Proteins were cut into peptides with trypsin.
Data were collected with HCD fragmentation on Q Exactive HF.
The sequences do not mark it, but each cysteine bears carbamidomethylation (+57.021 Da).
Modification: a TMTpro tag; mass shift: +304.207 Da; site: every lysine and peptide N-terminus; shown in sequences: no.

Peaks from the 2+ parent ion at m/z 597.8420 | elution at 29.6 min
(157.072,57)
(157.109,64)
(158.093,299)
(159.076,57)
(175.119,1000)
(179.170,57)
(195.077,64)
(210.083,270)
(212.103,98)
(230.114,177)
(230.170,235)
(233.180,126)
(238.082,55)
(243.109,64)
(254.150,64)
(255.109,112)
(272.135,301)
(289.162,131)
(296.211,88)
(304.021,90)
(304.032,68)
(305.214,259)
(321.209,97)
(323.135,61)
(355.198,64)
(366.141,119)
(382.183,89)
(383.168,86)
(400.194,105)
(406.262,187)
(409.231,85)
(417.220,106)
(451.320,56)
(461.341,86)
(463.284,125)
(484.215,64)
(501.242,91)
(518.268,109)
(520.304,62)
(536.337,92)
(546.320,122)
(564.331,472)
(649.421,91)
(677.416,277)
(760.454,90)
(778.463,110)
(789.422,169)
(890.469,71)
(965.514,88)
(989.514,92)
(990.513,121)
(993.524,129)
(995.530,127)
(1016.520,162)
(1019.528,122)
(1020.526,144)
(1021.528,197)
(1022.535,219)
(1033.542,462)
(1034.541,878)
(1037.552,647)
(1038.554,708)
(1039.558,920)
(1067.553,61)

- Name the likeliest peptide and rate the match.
  TGTLTQNR
Match probability: 99%
Lower-ranked matches: -

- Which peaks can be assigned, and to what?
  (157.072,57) n/a
(157.109,64) y1-H2O
(158.093,299) y1-NH3
(159.076,57) n/a
(175.119,1000) y1
(179.170,57) n/a
(195.077,64) n/a
(210.083,270) n/a
(212.103,98) n/a
(230.114,177) n/a
(230.170,235) n/a
(233.180,126) n/a
(238.082,55) n/a
(243.109,64) n/a
(254.150,64) n/a
(255.109,112) n/a
(272.135,301) y2-NH3
(289.162,131) y2
(296.211,88) n/a
(304.021,90) n/a
(304.032,68) n/a
(305.214,259) tag ion
(321.209,97) n/a
(323.135,61) n/a
(355.198,64) n/a
(366.141,119) n/a
(382.183,89) n/a
(383.168,86) n/a
(400.194,105) y3-NH3
(406.262,187) b1
(409.231,85) n/a
(417.220,106) y3
(451.320,56) n/a
(461.341,86) n/a
(463.284,125) b2
(484.215,64) n/a
(501.242,91) y4-NH3
(518.268,109) y4
(520.304,62) n/a
(536.337,92) a3
(546.320,122) b3-H2O
(564.331,472) b3
(649.421,91) a4
(677.416,277) b4
(760.454,90) b5-H2O
(778.463,110) b5
(789.422,169) y7
(890.469,71) n/a
(965.514,88) n/a
(989.514,92) n/a
(990.513,121) n/a
(993.524,129) n/a
(995.530,127) n/a
(1016.520,162) n/a
(1019.528,122) n/a
(1020.526,144) n/a
(1021.528,197) n/a
(1022.535,219) n/a
(1033.542,462) n/a
(1034.541,878) n/a
(1037.552,647) n/a
(1038.554,708) n/a
(1039.558,920) n/a
(1067.553,61) n/a

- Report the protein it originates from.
  Sodium/potassium-transporting ATPase subunit alpha-1 (Atp1a1, P06685), residues 378 to 385 (not unique: other genes encoding it, 7).

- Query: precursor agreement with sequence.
  The calculated m/z is 597.8417, so the error is +0.5 ppm.